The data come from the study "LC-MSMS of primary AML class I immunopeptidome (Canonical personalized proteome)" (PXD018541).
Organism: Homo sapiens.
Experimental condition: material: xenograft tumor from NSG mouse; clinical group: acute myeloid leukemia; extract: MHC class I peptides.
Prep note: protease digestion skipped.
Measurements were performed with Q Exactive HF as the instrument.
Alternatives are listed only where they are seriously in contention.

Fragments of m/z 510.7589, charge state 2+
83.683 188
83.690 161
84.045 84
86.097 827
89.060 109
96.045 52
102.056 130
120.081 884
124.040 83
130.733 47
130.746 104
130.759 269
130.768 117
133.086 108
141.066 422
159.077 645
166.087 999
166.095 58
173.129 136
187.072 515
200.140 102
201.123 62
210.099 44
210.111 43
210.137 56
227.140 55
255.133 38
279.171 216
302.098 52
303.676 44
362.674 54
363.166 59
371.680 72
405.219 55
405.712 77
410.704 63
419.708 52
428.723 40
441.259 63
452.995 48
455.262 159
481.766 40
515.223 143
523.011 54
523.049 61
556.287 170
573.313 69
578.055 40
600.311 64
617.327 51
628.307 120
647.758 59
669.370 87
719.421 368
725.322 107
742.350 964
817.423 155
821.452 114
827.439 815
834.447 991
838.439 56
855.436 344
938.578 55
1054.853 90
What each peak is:
* 166.087 = y1
* 279.171 = y2
* 719.421 = y6
* 834.447 = y7
* 187.072 = b2
* 302.098 = b3
* 515.223 = b5
* 628.307 = b6
* 742.350 = b7
* 371.680 = b7^2
* 855.436 = b8
* 817.423 = y7-NH3
* 725.322 = b7-NH3
* 362.674 = b7-H2O^2
* 363.166 = b7-NH3^2
* 419.708 = b8-NH3^2
* 159.077 = a2
* 600.311 = a6
* 827.439 = a8
* 441.259 = int GRIN
* 84.045 = imm. E-H2O
* 86.097 = imm. L/I
* 102.056 = imm. E
* 120.081 = imm. F
Candidate peptides:
#1 GEDGRINLF	secure, 99%
Modified residues: none
Calculated mass: 1019.5036 Da
Source protein: Nucleoporin Nup43 (NUP43, Q8NFH3)
Position in protein: 148-156
Measured neutral mass: 1019.503 Da
Stretches of unproven order: G1-E2, G4-R5